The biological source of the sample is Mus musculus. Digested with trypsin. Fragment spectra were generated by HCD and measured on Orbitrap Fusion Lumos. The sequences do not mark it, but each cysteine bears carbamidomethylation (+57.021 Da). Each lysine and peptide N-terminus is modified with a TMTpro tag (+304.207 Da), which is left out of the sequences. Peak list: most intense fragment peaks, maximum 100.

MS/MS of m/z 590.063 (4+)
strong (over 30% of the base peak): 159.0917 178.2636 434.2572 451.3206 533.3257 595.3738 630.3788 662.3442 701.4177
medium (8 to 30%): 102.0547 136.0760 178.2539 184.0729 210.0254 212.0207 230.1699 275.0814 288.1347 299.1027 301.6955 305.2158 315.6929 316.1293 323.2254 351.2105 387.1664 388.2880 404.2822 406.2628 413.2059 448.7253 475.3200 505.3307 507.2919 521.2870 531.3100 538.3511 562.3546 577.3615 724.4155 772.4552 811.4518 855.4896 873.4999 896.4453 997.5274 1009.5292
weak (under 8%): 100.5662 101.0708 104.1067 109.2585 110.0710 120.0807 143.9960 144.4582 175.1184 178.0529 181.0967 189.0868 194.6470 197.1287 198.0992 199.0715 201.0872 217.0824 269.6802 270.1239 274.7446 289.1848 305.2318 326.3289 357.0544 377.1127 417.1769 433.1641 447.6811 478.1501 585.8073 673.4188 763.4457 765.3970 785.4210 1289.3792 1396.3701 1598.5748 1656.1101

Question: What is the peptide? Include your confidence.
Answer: EPVAATWEATWSEGSK
Confidence: very high

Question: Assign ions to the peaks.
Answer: {"434.2572": "b1", "159.0917": "imm(W)", "451.3206": "y1", "595.3738": "y3", "701.4177": "b4", "630.3788": "b3", "811.4518": "y5", "531.3100": "b2", "538.3511": "y2", "305.2158": "whole tag", "406.2628": "a1", "724.4155": "y4", "772.4552": "b5", "873.4999": "b6", "855.4896": "b6-H2O", "288.1347": "internal-TW", "102.0547": "imm(E)", "997.5274": "y6", "316.1293": "internal-WE", "577.3615": "y3-H2O", "387.1664": "internal-WEA", "585.8073": "prec-NH3^4+", "417.1769": "internal-TWE", "673.4188": "a4", "189.0868": "internal-SE-CO", "269.6802": "y2^2+", "217.0824": "internal-SE", "199.0715": "internal-SE-H2O", "270.1239": "internal-TW-H2O", "201.0872": "internal-EA", "289.1848": "y3-H2O^2+", "197.1287": "internal-PV"}

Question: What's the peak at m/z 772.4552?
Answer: The ion b5 accounts for m/z 772.4552: the first 5 residues (EPVAA), charge 1+.

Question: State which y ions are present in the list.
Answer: y1, y2, y3, y4, y5 and y6.

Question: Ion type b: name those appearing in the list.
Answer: b1, b2, b3, b4, b5 and b6.

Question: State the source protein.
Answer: LIM domain only 7 (Lmo7, A0AAQ4VMW3), residues 1301 to 1316.